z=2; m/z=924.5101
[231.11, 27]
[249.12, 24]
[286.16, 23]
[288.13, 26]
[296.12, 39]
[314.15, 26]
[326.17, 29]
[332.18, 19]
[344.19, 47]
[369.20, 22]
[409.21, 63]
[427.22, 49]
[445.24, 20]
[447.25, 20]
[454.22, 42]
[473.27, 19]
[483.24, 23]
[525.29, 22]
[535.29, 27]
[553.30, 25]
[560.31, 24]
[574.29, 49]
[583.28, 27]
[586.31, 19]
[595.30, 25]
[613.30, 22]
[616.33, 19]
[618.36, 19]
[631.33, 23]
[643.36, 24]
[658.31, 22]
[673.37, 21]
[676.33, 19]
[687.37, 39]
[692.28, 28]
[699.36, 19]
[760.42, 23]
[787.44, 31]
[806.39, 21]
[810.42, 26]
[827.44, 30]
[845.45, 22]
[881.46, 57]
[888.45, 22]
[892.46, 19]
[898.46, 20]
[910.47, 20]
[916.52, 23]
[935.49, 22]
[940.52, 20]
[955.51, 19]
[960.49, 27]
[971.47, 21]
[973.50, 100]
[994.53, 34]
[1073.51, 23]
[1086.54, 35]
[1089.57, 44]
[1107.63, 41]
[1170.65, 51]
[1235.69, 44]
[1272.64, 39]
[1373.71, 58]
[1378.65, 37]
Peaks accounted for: 473.27 [y4]; 560.31 [y5]; 673.37 [y6]; 787.44 [y7]; 916.52 [y8]; 973.50 [y9]; 1272.64 [y11]; 1373.71 [y12]; 687.37 [y12++]; 249.12 [b2]; 286.16 [y2-NH3]; 898.46 [y8-H2O]; 955.51 [y9-H2O]; 535.29 [y10-NH3++]; 231.11 [b2-H2O]; 344.19 [b3-H2O]
Candidates:
1. FTLITWIGENISGLQR - 99%
Mods: none
Molecular formula: C85H134N22O24
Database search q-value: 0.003
Source protein: Coactosin-like protein (COTL1, A0A671UQZ4)
Organism: Sparus aurata
Precursor neutral mass: 1847.006 Da
Residues whose order the peaks leave open: F1-T2, W6-I7, G13-R16

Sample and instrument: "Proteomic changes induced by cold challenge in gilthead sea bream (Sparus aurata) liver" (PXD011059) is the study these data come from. Sampled organism(s): Sparus aurata. Liver lysed in urea/thiourea/CHAPS buffer with TissueLyser; filter-aided sample preparation (reduction, alkylation, trypsin); nanoLC (NanoAcquity) coupled to Q-TOF Ultima MS/MS; Sequest-HT in Proteome Discoverer; label-free quantification. Sample conditions: material: liver (pool of three fish); time: t2 (end of 4-week cold maintenance at 11 °C); medium: experimental feed formulation; setting: recirculating aquaculture system tanks; extract: urea/thiourea/CHAPS protein extract, filter-aided tryptic digest. The proteins underwent trypsin digestion. Source instrument: Q-Tof Ultima.